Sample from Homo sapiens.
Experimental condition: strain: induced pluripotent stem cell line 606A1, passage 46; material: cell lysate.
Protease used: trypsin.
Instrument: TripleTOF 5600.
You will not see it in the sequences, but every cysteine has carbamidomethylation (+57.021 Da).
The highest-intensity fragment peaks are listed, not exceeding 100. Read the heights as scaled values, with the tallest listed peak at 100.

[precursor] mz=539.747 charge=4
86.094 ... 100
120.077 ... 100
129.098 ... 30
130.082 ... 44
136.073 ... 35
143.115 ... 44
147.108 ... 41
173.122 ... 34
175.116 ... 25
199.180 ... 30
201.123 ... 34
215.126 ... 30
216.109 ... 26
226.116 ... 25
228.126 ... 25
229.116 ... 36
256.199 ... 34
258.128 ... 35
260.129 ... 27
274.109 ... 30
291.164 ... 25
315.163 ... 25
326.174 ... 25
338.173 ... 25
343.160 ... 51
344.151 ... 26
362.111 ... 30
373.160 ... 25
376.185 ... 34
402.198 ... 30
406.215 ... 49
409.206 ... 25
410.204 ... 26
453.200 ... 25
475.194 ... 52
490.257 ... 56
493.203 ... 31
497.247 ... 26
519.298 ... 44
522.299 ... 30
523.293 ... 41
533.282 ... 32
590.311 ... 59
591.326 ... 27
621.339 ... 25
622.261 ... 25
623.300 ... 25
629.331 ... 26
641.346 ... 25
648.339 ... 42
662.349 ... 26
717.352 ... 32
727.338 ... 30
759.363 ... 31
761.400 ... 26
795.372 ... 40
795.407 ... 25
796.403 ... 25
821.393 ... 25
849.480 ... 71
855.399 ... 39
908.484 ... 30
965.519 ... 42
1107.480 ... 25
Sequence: LCGSGFQSIVNGCQEICVK
Conf.: 90%
Elemental formula: C89H146N26O30S3 | Residues whose order the peaks leave open: L1-G5, Q7-V10, N11-Q14, C17-K19
Annotated peaks:
86.094	immonium L/I
406.215	y(3)
475.194	b(5)
519.298	y(4)
622.261	b(6)
648.339	y(5)
759.363	y(6)-17
1107.480	y(9)